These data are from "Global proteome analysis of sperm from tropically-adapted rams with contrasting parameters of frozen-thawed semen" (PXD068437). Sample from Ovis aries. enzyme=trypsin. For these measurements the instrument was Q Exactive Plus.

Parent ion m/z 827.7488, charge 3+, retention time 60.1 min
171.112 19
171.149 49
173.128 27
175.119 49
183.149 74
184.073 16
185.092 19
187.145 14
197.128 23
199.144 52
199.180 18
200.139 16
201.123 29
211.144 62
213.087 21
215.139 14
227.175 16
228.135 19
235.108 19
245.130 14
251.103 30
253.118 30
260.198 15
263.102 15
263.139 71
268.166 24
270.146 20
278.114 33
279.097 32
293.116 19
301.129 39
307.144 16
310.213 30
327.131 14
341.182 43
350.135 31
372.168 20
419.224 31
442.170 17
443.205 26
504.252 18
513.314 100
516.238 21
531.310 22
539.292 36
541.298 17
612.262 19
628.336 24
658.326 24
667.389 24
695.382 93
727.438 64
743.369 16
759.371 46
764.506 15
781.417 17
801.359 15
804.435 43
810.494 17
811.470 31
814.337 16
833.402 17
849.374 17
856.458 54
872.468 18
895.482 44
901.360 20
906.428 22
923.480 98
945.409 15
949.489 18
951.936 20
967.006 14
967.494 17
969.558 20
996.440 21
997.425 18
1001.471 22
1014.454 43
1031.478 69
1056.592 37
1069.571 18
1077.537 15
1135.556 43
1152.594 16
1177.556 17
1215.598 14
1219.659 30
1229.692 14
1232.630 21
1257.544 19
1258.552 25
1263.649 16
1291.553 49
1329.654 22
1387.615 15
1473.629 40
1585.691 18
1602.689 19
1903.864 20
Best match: VVAPLVSTLQSEGYMSERDGSQK
Confidence: 90%
Modified residues: none; Precursor error: +1.2 ppm; Matched intensity: 12%; Backbone bonds with an ion: 8 of 22; Species: Ovis aries
Annotation: 199.144 -> b2, 171.149 -> a2, 1473.629 -> y13, 419.224 -> y4, 1258.552 -> y11 iso1, 906.428 -> y8, 1001.471 -> y18^2+, 516.238 -> y5-H2O, 951.936 -> y17^2+, 1257.544 -> y11, 849.374 -> y15-NH3^2+, 801.359 -> y14^2+